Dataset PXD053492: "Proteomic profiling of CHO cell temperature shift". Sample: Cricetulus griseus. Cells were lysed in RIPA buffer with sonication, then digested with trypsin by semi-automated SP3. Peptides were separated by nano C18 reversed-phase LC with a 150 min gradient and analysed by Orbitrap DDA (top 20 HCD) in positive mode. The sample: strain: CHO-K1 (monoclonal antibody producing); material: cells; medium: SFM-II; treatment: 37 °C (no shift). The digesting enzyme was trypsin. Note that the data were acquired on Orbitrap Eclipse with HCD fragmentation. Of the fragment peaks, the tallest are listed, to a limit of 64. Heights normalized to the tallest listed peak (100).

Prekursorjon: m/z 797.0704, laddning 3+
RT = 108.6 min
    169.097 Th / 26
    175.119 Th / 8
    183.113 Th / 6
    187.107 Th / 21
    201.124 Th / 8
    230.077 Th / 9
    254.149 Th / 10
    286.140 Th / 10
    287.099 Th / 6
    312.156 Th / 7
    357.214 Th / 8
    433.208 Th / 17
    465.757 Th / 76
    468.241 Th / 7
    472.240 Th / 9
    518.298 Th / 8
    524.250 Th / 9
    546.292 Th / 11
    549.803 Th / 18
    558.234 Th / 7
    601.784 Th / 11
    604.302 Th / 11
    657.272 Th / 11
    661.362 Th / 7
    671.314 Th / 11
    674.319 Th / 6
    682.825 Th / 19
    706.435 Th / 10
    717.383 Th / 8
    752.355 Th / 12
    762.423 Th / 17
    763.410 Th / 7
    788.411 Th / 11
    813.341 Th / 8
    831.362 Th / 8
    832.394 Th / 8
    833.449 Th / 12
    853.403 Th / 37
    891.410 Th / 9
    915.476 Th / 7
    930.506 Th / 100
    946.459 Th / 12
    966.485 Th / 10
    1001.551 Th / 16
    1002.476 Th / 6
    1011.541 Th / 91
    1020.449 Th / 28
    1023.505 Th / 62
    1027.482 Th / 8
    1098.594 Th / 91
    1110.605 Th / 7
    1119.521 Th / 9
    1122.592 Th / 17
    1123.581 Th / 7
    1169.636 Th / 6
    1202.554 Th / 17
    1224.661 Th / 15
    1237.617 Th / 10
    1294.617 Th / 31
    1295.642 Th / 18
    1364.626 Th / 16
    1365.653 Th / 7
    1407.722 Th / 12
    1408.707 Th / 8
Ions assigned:
661.362,y5
762.423,y6
833.449,y7
930.506,y8
465.757,y8^2+
1001.551,y9
1098.594,y10
549.803,y10^2+
1169.636,y11
433.208,b4
546.292,b5
891.410,b8
1020.449,b9
1119.521,b10
1202.554,b11-H2O
518.298,a5
558.234,int. PATC[Carbamidomethyl]Q
671.314,int. PATC[Carbamidomethyl]QI
Top candidate: LGFDISEEEVTAPAPATC[Carbamidomethyl]QILK
ID confidence: 99%
Modifications: carbamidomethylation on C18 | Theoretical neutral mass: 2388.1883 Da | Mass error: +0.5 ppm | Explained intensity: 41% | Cleavages seen: 12 of 21 | Organism: Cricetulus griseus | Stretches of unproven order: L1-D4, S6-E8, C18-K22
Probable co-eluting peptide: SVLGDVGITEVFSDR/2 at m/z 797.40, with y1 175.119, b2 187.107, b4 357.214, b5 472.240, y4 524.250, y6 752.355, y7 853.403, y8 966.485, y9 1023.505